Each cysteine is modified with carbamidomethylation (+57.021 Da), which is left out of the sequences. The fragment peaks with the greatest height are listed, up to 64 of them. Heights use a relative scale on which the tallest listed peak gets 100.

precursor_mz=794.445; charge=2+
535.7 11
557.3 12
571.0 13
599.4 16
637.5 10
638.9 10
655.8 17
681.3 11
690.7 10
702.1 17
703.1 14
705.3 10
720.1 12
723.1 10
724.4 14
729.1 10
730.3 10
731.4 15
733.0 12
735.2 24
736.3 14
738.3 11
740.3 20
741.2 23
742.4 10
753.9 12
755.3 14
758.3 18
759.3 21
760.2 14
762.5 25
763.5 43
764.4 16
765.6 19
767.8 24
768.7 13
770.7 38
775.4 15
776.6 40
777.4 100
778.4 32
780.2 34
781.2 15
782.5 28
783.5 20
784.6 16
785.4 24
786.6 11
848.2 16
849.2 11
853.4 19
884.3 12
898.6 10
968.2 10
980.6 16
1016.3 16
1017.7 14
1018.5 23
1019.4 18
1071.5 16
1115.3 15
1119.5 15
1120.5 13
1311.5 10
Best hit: IQQVTGLINNFVNK
Confidence: 0.90
Molecular formula: C71H118N20O21; Calculated monoisotopic mass: 1586.8780 Da; Bond coverage: 4 of 13; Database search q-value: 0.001; Measured neutral mass: 1586.875 Da
Marked peaks: p-H2O^2 at 785.4, y6 at 735.2, y9 at 1018.5, b7 at 740.3, b8 at 853.4, y9 iso1 at 1019.4, y7 at 848.2, y10 at 1119.5, y6 iso1 at 736.3, y10 iso1 at 1120.5, y7 iso1 at 849.2

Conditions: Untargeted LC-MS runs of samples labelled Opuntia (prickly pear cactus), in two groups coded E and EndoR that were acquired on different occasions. Digestion enzyme: trypsin. Fragmentation: CID. The fragment scans are low resolution (about ±0.5 m/z).